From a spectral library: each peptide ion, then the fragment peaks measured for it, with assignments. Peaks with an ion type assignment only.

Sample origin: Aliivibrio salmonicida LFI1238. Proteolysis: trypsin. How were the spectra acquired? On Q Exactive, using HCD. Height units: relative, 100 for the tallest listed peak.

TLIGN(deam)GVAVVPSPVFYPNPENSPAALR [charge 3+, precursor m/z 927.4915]
<peaks>
197.13: 12.6 <b2-H2O>
212.10: 28.1 <internal PN>
215.14: 15.2 <b2>
227.10: 4.2 <internal PE>
266.15: 4.3 <internal VPS-H2O>
284.16: 3.6 <internal VPS>
341.15: 3.7 <internal NPE>
343.16: 4.7 <internal IGN(deam)G>
344.20: 10.9 <internal PVF>
353.22: 7.4 <internal PAAL>
381.21: 15.8 <internal VPSP>
477.75: 17.1 <y9++>
507.26: 4.6 <internal PVFY>
527.33: 12.9 <y5>
528.28: 8.6 <internal PSPVF>
583.30: 10.3 <y11++>
614.36: 8.2 <y6>
638.35: 5.1 <b7-H2O>
656.36: 4.1 <b7>
664.83: 5.4 <y12++>
691.34: 8.2 <internal PSPVFY>
709.39: 4.1 <b8-H2O>
727.40: 4.4 <b8>
728.40: 15.2 <y7>
808.45: 4.7 <b9-H2O>
826.47: 9.9 <b9>
857.45: 4.9 <y8>
907.53: 5.2 <b10-H2O>
925.54: 11.2 <b10>
954.50: 53.0 <y9>
1068.54: 9.6 <y10>
1091.61: 4.8 <b12-H2O>
1148.57: 5.4 <y11-NH3>
1165.60: 100.0 <y11>
1328.66: 15.2 <y12>
1475.73: 8.8 <y13>
</peaks>
Confidence: strong, 90%

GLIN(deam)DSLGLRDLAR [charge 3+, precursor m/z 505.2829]
<peaks>
112.09: 5.7 <imm R-NH3>
143.12: 100.0 <a2>
157.13: 5.2 <internal LA-CO>
158.09: 6.7 <y1-NH3>
171.11: 26.4 <b2>
173.13: 8.6 <internal SL-CO>
175.12: 43.2 <y1>
185.13: 2.7 <internal LA>
201.12: 9.0 <internal SL>
229.12: 3.7 <internal IN(deam)>
229.13: 3.0 <y2-NH3>
231.06: 6.3 <internal N(deam)D>
246.16: 2.8 <y2>
300.08: 4.1 <internal N(deam)DS-H2O>
318.09: 5.3 <internal N(deam)DS>
359.24: 21.4 <y3>
457.28: 2.9 <y8++>
474.27: 4.6 <y4>
500.80: 53.3 <y9++>
558.31: 36.0 <y10++>
606.82: 5.2 <y11-H2O++>
607.31: 11.4 <y11-NH3++>
615.82: 88.8 <y11++>
663.86: 4.0 <y12-NH3++>
672.37: 30.4 <y12++>
783.45: 13.5 <y7-NH3>
</peaks>
Confidence: very strong, 99%